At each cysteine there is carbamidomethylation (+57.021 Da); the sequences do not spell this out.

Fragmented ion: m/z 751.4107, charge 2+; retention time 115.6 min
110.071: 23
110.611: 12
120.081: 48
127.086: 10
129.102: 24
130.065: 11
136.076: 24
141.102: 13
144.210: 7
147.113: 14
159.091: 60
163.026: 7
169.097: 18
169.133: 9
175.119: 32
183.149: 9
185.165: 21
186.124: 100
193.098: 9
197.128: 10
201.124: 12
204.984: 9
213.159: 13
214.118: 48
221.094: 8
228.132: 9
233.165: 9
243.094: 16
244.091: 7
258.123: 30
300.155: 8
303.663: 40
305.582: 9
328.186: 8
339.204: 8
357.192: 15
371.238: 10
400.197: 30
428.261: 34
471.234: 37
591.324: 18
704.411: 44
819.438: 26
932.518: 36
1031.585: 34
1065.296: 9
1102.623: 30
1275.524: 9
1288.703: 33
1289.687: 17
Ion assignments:
ion	m/z
y1 +R	175.119
y3 +PV	371.238
y4 +G	428.261
y5 +Y	591.324
y6 +L	704.411
y7 +D	819.438
y8 +L	932.518
y9 +V	1031.585
y10 +A	1102.623
y11 +W	1288.703
b2 +NV	214.118
b3 +W	400.197
b4 +A	471.234
a2	186.124
int(PV-28)	169.133
int(VL-28)	185.165
int(PV)	197.128
int(VL)	213.159
int(WA)	258.123
int(VLD)	328.186
int(VWA)	357.192
imm(Y)	136.076
imm(W)	159.091
Sequences that fit:
- NVWAVLDLYGPVR | 0.99
Mods: none
Chemical formula: C71H108N18O18
Precursor error: -1.4 ppm
Backbone bonds with an ion: 10 of 12
From protein: Neuralized-like protein 4 (NEURL4, Q96JN8)
Precursor neutral mass: 1500.807 Da
Order taken from the database: N1-V2, P11-V12

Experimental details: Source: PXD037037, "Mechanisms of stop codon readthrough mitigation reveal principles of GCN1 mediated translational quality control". The study's record names Caenorhabditis elegans and Homo sapiens. Peptides were generated by digestion with trypsin. The measurements used Q Exactive HF as the mass spectrometer and HCD for fragmentation.